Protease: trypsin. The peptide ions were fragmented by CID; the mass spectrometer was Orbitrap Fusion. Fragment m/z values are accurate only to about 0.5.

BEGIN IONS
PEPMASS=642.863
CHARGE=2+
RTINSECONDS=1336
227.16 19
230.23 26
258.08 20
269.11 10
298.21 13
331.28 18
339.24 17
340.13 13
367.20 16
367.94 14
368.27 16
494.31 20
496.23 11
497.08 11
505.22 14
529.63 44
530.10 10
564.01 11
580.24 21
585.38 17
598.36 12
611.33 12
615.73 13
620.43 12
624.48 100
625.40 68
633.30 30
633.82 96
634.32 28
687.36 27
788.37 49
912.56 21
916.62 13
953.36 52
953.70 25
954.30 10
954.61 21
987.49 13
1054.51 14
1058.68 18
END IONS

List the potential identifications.
1. LLAAQTGTRPEK (0.99)

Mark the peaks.
y6 at 687.36, y7 at 788.37, y8 at 916.62, y9 at 987.49, y9++ at 494.31, y10 at 1058.68, y10++ at 529.63, b2 at 227.16, b3 at 298.21, b6 at 598.36, b9 at 912.56, prec-H2O++ at 633.82

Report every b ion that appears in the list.
b2, b3, b6 and b9.